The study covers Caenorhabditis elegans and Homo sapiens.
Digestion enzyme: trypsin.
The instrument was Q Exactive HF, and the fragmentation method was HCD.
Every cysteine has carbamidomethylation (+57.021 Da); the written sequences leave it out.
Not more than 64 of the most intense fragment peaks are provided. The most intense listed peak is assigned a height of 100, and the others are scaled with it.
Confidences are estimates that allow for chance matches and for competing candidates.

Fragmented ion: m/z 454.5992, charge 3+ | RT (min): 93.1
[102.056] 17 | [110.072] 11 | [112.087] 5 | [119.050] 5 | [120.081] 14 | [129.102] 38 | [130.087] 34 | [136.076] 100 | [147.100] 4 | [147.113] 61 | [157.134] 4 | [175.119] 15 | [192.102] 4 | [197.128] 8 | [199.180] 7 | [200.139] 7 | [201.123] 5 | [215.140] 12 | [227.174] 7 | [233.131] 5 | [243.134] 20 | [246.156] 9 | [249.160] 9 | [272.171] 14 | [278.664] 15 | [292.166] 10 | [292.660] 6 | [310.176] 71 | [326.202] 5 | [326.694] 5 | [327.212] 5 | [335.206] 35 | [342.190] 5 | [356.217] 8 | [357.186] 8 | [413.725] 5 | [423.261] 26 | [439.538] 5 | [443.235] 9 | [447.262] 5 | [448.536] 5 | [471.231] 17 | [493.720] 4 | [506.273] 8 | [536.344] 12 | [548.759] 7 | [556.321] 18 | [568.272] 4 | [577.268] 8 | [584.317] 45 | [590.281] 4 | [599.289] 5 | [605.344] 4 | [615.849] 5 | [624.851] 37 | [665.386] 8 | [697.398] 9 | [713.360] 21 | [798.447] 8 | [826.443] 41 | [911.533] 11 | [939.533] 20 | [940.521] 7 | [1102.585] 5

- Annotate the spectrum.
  {"immonium E": 102.056, "immonium R-NH3": 112.087, "y1-H2O": 129.102, "y1-NH3": 130.087, "immonium Y": 136.076, "y1": 147.113, "internal IL-CO": 199.180, "internal EL-CO": 215.140, "internal IL": 227.174, "internal EL": 243.134, "y2-H2O": 292.166, "b5^2": 292.660, "y2": 310.176, "b3": 327.212, "internal GRQ": 342.190, "internal LEI": 356.217, "b7^2": 413.725, "y3": 423.261, "internal GRQE": 471.231, "y4": 536.344, "a5": 556.321, "b5": 584.317, "y10-H2O^2": 615.849, "y10^2": 624.851, "y5": 665.386, "b6": 697.398, "a7": 798.447, "b7": 826.443, "a8": 911.533, "b8": 939.533}

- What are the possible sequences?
  IGRQELEILYK
Match probability: 0.99

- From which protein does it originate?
  Protein mago nashi homolog (mag-1, P49029, Caenorhabditis elegans), residues 89 to 99.

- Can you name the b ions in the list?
  b3, b5, b6, b7 and b8.